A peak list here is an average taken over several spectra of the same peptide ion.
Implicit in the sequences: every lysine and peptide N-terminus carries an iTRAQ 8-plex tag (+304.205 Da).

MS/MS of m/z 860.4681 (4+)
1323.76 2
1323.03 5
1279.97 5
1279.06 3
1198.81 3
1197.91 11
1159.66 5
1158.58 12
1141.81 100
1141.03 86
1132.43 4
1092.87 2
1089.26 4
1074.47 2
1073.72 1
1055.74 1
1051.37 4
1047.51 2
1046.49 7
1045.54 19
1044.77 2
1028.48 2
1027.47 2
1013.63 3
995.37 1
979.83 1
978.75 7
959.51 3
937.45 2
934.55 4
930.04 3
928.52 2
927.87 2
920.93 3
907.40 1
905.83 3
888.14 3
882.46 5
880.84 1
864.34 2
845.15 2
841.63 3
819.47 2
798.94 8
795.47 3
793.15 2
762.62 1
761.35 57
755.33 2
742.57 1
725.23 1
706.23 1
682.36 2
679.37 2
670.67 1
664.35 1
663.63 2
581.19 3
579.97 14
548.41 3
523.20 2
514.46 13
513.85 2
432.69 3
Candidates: {"FETLSYLPDLTDSELAKEVDYLIR": 0.99}
Elemental formula: C143[13C]14H248N34[15N]2O49; Calculated mass: 3437.8431 Da; Matched intensity: 55%; Backbone bonds with an ion: 7 of 23; Protein match: Ribulose bisphosphate carboxylase small subunit 1A, chloroplastic (RBCS-1A, P10795); Species: Arabidopsis thaliana
Interpreted peaks:
514.46  b6-H2O++
579.97  b7++
682.36  b3
761.35  y17+++
795.47  b4
798.94  y18+++
882.46  b5
978.75  y14++
1027.47  b6-H2O
1028.48  b6-H2O iso1
1045.54  b6
1046.49  b6 iso1
1092.87  y16++
1141.03  y17++
1158.58  b7
1159.66  b7 iso1
1197.91  y18++

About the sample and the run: The sample comes from Arabidopsis thaliana. Fragmentation: CID. Low-resolution MS/MS; allow 0.5 m/z on fragment masses.